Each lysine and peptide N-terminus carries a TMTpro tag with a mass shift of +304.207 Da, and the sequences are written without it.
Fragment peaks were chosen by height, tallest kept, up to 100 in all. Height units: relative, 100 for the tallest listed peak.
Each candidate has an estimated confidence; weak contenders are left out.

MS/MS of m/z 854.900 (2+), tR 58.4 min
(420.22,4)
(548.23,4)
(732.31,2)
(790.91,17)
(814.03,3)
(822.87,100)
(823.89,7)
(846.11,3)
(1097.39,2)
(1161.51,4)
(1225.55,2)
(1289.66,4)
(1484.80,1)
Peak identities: 1161.51: y10; 1289.66: y12 +GA; 420.22: b1 +D; 548.23: b3 +GA; 732.31: b5 +PS; 846.11: precursor-H2O++
First choice: DGAPSPM(+15.99)M(+15.99)PNEAR - very likely
Elemental formula: C63[13C]7H114N18[15N]2O25S2
Cleavages seen: 3 of 12
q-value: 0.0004
Species: Mus musculus
Measured neutral mass: 1707.785 Da
Order not shown by the fragments: G2-A3, P4-S5, P6-R13

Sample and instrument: The sample derives from Mus musculus. The sample: strain: E14 embryonic stem cells, DPY30-mAID; material: cells; extract: immunoprecipitate; mixed conditions: vehicle (DMSO) 0 h and auxin 8 h; anti-RNA polymerase II and IgG control pull-downs. Digestion enzyme: trypsin. Fragmentation by CID; spectra measured on Orbitrap Fusion Lumos. MS2 resolution: low (0.5 m/z tolerance).